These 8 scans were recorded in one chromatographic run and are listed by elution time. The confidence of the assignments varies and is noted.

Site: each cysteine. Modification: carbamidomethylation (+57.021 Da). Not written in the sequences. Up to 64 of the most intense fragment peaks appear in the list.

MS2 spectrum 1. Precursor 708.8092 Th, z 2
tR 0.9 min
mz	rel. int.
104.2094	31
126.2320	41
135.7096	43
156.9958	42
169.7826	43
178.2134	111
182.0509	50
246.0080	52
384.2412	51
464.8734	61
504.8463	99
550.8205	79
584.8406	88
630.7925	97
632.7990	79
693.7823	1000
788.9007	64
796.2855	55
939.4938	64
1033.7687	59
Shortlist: no reliable match

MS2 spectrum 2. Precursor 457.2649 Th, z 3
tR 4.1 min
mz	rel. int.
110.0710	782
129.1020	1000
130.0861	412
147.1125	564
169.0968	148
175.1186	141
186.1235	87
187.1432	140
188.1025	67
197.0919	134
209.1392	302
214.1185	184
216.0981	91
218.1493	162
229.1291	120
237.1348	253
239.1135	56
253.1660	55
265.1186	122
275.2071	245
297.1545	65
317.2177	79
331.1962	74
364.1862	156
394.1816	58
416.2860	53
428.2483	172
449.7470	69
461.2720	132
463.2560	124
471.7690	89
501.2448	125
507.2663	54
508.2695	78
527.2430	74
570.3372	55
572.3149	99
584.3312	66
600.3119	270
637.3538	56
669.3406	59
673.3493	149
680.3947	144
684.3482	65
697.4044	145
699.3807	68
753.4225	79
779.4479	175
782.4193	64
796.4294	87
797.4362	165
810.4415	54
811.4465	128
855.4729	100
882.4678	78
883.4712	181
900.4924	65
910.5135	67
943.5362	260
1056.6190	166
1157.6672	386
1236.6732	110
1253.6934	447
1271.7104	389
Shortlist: not identified

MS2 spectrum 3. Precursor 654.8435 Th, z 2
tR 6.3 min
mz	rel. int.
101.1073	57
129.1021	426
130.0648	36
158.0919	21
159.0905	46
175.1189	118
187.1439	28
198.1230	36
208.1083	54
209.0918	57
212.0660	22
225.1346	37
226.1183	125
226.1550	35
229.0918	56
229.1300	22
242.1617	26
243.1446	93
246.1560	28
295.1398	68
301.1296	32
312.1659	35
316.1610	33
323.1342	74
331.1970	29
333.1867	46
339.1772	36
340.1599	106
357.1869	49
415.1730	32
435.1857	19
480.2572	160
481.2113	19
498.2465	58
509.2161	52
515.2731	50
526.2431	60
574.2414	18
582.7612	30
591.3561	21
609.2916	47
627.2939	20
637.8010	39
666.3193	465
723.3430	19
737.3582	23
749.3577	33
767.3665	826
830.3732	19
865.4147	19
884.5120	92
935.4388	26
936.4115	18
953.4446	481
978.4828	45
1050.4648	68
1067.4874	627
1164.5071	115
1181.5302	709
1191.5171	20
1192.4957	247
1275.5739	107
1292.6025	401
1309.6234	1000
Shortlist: none found
Several fragments fit a peptide of similar m/z: KNNWTGEFSAR (2+), giving y1 175.1189, b2 243.1446, y2 246.1560, y3 333.1867, b3 357.1869, y4 480.2572, y6 666.3193, y7 767.3665, b7 830.3732, y8 953.4446, y9 1067.4874, y10 1181.5302

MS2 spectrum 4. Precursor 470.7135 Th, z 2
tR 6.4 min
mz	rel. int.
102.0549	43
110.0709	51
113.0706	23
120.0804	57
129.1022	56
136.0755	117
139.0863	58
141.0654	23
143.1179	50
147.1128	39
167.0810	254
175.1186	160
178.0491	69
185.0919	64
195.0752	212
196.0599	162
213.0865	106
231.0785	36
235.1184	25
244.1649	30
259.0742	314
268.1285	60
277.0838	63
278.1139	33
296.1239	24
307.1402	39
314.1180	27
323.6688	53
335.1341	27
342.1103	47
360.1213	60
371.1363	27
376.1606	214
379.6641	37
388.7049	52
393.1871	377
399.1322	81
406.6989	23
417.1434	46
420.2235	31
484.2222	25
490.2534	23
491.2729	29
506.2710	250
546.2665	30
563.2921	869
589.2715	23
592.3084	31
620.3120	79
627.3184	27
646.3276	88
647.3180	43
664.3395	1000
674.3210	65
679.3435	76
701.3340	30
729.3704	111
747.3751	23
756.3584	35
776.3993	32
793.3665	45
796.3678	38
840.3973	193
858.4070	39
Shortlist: unassigned

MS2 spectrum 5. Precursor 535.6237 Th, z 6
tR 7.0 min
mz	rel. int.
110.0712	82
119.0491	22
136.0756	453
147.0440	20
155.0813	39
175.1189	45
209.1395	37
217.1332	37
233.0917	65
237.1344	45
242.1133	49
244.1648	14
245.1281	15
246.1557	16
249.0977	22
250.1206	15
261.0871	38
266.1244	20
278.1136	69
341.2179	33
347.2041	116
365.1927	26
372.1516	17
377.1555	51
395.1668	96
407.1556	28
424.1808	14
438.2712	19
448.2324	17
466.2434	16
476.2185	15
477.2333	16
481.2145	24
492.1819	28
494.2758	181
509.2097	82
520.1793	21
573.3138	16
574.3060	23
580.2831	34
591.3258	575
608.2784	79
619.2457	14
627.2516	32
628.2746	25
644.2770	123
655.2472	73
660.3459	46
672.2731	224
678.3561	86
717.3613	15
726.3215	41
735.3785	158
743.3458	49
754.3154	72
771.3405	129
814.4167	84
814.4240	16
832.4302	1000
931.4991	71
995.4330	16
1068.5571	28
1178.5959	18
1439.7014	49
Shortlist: unidentified

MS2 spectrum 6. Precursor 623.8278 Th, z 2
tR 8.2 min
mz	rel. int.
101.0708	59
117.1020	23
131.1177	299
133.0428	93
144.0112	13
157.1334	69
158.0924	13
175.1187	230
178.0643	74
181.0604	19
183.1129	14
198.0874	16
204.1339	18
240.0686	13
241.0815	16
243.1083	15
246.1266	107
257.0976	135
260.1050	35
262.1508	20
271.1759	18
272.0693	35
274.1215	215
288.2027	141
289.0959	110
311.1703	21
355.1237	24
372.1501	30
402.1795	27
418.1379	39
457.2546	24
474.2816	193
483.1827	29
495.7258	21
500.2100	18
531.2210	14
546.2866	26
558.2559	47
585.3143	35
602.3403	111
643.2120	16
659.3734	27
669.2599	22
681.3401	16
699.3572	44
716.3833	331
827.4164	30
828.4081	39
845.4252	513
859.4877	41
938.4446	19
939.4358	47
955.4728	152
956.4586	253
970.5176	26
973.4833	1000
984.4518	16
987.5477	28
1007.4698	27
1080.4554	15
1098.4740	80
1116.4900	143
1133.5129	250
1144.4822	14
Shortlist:
1) VCQSLINLDGK: 45%
2) VCQSLINVEGK: 15%
Different peptides fit this precursor.
Assigned peaks (top candidate):
- 133.0428: imm. C(cam)
- 101.0708: imm. Q
- 859.4877: y8
- 260.1050: b2
- 987.5477: y9
- 659.3734: y6
- 546.2866: y5
- 970.5176: y9-NH3
- 204.1339: y2

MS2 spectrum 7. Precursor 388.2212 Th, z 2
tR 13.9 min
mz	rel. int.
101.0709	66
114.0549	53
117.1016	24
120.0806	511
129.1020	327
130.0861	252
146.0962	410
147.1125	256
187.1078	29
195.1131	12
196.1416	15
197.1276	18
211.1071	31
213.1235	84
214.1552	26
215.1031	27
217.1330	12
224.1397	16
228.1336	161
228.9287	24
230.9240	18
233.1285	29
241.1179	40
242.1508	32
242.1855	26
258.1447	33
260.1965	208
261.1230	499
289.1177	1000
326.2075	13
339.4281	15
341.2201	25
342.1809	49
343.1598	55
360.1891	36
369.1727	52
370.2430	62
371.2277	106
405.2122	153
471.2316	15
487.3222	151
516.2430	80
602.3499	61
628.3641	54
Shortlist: unidentified

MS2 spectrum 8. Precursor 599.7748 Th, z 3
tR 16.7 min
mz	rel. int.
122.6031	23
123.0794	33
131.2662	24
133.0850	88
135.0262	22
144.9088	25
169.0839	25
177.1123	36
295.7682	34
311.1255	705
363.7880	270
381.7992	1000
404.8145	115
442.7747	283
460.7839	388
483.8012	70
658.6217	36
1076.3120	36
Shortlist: no peptide assigned

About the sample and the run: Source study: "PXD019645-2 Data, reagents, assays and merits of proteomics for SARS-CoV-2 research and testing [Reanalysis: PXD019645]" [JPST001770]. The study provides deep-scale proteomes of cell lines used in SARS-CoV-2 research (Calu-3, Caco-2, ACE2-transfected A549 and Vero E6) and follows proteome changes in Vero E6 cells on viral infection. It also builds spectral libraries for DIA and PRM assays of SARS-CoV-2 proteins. The digesting enzyme was trypsin. Mass spectrometer: Orbitrap Fusion Lumos.